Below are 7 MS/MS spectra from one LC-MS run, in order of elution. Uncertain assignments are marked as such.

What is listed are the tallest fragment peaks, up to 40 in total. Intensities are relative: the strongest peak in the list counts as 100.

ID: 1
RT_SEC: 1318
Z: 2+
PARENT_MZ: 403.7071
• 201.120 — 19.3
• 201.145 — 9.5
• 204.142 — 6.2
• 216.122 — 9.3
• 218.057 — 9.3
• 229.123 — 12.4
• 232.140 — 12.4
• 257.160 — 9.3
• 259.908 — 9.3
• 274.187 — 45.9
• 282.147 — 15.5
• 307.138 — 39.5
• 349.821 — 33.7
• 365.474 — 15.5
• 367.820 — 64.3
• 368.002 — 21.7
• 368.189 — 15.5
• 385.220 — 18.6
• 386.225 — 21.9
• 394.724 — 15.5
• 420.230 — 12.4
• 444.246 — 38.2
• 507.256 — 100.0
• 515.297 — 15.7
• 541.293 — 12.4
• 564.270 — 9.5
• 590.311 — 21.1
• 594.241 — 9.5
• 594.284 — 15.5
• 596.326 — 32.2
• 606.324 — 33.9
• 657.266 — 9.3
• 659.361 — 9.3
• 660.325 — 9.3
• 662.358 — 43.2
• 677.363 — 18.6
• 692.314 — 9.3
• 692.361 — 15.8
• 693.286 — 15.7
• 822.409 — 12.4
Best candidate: EAVSIC(+57.02)K
Probability: 90%
Close rivals: -
Elemental formula: C33H59N9O12S
Calculated mass: 805.4004 Da
Explained intensity: 28%
Observed mass: 805.400 Da
Residues whose order the peaks leave open: C6-K7
Assigned peaks: b3-H2O (282.15), y2 (307.14), y3 (420.23), y4 (507.26), y5 (606.32), y6-H2O (659.36), y6-NH3 (660.33), y6 (677.36)

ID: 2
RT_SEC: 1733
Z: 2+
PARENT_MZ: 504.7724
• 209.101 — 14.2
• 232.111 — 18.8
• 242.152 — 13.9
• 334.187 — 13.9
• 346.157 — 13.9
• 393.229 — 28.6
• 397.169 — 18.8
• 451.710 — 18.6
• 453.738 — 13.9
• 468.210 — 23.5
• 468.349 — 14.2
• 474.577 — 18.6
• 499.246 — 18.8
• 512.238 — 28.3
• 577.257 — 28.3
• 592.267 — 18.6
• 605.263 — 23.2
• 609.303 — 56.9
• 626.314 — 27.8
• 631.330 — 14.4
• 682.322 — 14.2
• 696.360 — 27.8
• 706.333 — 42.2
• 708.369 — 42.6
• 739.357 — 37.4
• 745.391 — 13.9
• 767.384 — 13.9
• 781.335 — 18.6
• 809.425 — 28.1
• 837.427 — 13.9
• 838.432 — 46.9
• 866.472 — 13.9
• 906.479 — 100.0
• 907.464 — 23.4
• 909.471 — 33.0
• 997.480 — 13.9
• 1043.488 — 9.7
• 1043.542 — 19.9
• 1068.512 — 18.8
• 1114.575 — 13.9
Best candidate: none found
Observed mass: 1007.530 Da

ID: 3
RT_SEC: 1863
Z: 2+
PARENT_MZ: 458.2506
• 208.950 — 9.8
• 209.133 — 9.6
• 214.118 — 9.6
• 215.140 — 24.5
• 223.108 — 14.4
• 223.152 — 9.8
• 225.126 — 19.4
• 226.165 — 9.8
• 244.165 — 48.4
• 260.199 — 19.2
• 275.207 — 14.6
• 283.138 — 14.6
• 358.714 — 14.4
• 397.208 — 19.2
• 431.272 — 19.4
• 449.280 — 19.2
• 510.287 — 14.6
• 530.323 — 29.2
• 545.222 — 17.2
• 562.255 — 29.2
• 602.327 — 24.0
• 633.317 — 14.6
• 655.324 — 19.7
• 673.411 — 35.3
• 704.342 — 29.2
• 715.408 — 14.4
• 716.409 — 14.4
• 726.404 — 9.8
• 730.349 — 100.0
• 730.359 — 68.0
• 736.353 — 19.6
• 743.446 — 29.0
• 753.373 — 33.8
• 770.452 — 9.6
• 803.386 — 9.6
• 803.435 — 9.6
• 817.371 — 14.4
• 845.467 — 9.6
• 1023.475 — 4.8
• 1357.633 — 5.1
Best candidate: unidentified
Observed mass: 914.487 Da

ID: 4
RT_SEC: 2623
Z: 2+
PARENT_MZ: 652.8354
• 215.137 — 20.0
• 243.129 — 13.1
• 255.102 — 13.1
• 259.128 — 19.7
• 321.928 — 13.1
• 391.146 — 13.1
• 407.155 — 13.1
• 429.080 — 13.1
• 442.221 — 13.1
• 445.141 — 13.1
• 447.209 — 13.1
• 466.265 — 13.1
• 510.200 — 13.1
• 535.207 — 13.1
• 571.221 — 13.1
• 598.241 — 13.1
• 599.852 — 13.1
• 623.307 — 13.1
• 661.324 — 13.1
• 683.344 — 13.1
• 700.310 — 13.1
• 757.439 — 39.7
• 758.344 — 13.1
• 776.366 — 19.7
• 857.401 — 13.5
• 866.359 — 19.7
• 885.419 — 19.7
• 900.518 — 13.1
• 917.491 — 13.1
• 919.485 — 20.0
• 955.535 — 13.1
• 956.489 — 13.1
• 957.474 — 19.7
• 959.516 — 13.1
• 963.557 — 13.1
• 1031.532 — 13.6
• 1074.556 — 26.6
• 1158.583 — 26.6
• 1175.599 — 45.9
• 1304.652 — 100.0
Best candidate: not identified
Observed mass: 1303.656 Da

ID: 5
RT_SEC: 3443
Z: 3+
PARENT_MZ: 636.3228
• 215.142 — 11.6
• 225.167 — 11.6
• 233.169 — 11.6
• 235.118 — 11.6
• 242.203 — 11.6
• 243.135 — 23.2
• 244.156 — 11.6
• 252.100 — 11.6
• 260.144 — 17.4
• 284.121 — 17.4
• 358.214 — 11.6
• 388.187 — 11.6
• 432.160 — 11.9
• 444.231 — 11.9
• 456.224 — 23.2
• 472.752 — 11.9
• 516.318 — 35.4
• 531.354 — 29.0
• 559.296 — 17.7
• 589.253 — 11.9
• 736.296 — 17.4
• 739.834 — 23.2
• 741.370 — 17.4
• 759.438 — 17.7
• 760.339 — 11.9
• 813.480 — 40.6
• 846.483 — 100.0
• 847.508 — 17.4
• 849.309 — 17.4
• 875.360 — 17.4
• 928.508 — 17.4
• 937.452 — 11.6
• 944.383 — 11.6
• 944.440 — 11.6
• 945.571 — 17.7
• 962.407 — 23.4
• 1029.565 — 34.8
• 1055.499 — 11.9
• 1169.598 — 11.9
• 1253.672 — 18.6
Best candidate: LKDSNSDDSVSDISALIK
Probability: 90%
Close rivals: -
Elemental formula: C79H135N21O33
Calculated mass: 1905.9531 Da
Explained intensity: 28%
Observed mass: 1905.947 Da
Residues whose order the peaks leave open: L1-D7, S11-I13, S14-K18
Assigned peaks: y5 (531.35), b7 (760.34), y8 (846.48), b8 (875.36), b9-H2O (944.38), y9 (945.57), b9 (962.41)

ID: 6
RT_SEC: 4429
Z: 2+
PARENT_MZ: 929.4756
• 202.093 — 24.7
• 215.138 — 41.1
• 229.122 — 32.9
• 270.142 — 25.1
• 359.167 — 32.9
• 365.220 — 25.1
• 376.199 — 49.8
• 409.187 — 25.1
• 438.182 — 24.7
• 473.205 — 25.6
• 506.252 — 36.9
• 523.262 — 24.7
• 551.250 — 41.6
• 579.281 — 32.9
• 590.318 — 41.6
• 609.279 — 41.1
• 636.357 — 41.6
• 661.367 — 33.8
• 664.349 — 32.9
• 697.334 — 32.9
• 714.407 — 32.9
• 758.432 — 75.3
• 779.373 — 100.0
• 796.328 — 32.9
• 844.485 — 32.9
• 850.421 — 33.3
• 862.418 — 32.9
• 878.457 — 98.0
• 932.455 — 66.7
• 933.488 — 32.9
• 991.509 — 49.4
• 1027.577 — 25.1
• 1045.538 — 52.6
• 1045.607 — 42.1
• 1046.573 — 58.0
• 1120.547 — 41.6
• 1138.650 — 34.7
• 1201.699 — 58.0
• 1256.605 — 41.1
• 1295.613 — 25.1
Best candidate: not identified
Observed mass: 1856.937 Da

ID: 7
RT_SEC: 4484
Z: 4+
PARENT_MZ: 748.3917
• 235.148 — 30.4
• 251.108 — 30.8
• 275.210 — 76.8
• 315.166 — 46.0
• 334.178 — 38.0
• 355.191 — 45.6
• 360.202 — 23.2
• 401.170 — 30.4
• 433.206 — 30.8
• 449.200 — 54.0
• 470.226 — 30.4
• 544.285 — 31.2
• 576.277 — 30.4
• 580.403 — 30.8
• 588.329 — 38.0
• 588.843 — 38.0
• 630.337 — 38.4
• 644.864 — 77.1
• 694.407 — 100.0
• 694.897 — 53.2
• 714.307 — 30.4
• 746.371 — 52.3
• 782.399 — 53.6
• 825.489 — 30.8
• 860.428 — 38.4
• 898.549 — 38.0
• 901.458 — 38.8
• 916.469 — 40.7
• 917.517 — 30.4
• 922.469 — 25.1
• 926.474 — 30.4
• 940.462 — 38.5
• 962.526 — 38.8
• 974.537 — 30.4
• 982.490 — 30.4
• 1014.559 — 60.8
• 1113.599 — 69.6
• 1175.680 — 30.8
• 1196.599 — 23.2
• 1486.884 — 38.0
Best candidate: YDPSIGIYGLDFYVVLGRPGFSIADKK
Probability: 90%
Close rivals: -
Elemental formula: C142H212N32O39
Calculated mass: 2989.5589 Da
Explained intensity: 38%
Observed mass: 2989.538 Da
Residues whose order the peaks leave open: Y1-I5, G6-I7, Y8-Y13, G17-R18, P19-D25
Assigned peaks: y2 (275.21), int. ADK (315.17), int. GIY (334.18), int. GLDF (433.21), int. YGLD (449.20), b5 (576.28), y11^2 (588.33), y12^2 (644.86), y13^2 (694.41), b7 (746.37), y9 (962.53), y14 (1486.88)

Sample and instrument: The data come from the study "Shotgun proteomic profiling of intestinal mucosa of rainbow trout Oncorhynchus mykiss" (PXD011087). Taxon: Oncorhynchus mykiss. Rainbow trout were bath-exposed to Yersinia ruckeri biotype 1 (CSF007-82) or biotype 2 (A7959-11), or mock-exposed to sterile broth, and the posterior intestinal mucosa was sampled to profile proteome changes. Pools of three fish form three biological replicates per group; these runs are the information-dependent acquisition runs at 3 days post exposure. Posterior intestinal mucosa scraped, pooled from 3 fish, lysed in urea/thiourea/CHAPS buffer, FASP digestion with trypsin/Lys-C, iRT peptides spiked; microflow C18 LC on TripleTOF 5600+, information-dependent acquisition (Top-40) for library, SWATH for quantification. Recorded for this sample: material: posterior intestinal mucosa; treatment: Yersinia ruckeri biotype 1 (CSF007-82) bath exposure; time: 3 days post exposure; extract: FASP tryptic digest. enzyme=trypsin. The measurements were made on TripleTOF 5600.